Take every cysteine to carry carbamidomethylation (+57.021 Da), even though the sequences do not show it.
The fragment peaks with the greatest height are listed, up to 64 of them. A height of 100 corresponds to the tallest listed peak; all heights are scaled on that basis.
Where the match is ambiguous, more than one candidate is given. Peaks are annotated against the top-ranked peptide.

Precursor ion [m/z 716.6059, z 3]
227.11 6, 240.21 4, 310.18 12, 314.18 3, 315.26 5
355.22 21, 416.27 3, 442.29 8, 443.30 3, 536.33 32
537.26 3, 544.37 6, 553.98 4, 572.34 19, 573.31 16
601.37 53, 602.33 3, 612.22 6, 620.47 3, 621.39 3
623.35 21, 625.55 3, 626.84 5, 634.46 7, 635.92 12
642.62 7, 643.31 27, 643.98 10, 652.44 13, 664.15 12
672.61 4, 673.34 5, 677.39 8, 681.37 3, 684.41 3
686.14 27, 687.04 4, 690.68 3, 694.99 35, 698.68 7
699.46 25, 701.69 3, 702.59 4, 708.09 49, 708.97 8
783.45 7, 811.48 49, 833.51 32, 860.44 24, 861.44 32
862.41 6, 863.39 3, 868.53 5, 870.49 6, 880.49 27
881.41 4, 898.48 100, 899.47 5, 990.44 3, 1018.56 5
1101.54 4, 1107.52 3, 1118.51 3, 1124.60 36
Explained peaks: nothing assigned
Proposed peptide: not identified

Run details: The sample under study is from Homo sapiens. Experimental condition: method: Orbitrap Fusion Lumos, chymotrypsin digest, CID. The peptides come from proteins digested with chymotrypsin. Fragmentation type: CID. Fragment masses are of low resolution, good to about 0.5 m/z.